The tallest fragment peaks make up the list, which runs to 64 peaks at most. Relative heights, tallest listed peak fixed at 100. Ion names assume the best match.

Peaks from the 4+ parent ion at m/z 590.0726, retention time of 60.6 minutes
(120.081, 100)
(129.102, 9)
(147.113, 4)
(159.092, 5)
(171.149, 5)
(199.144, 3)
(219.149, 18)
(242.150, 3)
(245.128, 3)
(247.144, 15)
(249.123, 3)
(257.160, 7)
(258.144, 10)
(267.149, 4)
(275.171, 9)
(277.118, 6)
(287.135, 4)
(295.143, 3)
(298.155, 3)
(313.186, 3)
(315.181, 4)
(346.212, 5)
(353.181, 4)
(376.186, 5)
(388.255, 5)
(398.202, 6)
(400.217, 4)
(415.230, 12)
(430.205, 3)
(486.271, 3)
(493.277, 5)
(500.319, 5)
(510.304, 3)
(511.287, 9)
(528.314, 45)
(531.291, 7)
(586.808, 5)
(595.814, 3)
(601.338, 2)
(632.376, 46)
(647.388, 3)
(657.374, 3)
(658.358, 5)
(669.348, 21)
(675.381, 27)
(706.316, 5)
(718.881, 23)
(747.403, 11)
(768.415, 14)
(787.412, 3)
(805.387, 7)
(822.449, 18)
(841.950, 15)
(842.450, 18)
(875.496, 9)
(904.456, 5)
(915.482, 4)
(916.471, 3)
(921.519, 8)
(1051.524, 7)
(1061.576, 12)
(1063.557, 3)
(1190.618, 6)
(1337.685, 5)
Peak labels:
ion	m/z
F immonium	120.081
y1-H2O	129.102
y1	147.113
W immonium	159.092
int(VV-CO)	171.149
int(VV)	199.144
int(FV-CO)	219.149
int(QL)	242.150
int(PF)	245.128
int(FV)	247.144
int(FE-CO)	249.123
y2-H2O	257.160
y2-NH3	258.144
int(FF-CO)	267.149
y2	275.171
int(FE)	277.118
int(SAQ)	287.135
int(FF)	295.143
int(AQL)	313.186
int(WK)	315.181
int(FVV)	346.212
int(VFE)	376.186
y3	388.255
b4-NH3	398.202
int(SAQL)	400.217
b4	415.230
int(WKD)	430.205
int(PFIQ)	486.271
int(FFVV)	493.277
a5	500.319
b5-H2O	510.304
b5-NH3	511.287
b5	528.314
y8^2	531.291
y9-H2O^2	586.808
y9^2	595.814
y5	632.376
a6	647.388
b6-H2O	657.374
b6-NH3	658.358
y10^2	669.348
b6	675.381
y11^2	718.881
y6	747.403
y12^2	768.415
b7	822.449
y13^2	841.950
y13^2 13C	842.450
y7	875.496
y14^2	915.482
b8	921.519
y8	1061.576
y9	1190.618
y10	1337.685
ID: KSAQLFFVVFEWKDPFIQK 0.99
Mods: none | Elemental formula: C117H169N25O27 | Theoretical neutral mass: 2356.2620 Da | Error: -0.3 ppm | Explained intensity: 93% | Bonds covered: 14 of 18 | Protein: Proton-activated chloride channel (PACC1, Q9H813) | Observed mass: 2356.261 Da | Residues the ladder does not order: K1-Q4, P15-F16

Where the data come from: Sample origin: Homo sapiens. Cleaved with trypsin. Fragmentation was carried out by HCD.